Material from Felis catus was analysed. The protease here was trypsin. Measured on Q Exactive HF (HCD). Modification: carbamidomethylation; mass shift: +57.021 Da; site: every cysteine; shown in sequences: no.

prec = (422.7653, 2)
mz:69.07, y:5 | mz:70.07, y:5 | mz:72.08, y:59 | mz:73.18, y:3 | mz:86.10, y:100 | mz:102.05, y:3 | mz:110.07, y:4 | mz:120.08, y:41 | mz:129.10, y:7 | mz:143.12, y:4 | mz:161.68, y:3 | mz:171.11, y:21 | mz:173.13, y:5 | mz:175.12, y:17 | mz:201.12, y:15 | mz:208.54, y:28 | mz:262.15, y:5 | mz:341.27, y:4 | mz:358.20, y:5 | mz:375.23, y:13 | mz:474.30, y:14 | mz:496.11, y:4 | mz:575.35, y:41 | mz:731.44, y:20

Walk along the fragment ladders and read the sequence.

With a charge of 2+, the precursor at m/z 422.7653 amounts to 843.516 Da as a neutral molecule.

y ions in order from the C-terminus, measured from water plus a proton (19.018):
y1 175.12: +156.10 = R
y2 262.15: +87.03 = S
y3 375.23: +113.08 = L/I
y4 474.30: +99.07 = V
y5 575.35: +101.05 = T
y? 731.44: +156.09 = possibly R, or G + V (order not shown)
Interval from the last y ion to the full peptide (MH+): 113.08 = L/I

From these steps alone: L[156.09 Da]TVLSR. Read L as L or I.

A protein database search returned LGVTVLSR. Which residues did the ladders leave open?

156.09 = GV (calculated 156.090)
Total: 843.518 Da calculated, 843.516 Da from the precursor.

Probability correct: 0.99
Peak identities: 72.08 immonium V; 86.10 immonium L/I; 143.12 a2+; 171.11 b2+; 173.13 VT-CO internal; 175.12 y1+; 201.12 VT internal; 262.15 y2+; 358.20 y3-NH3+; 375.23 y3+; 474.30 y4+; 575.35 y5+; 731.44 y7+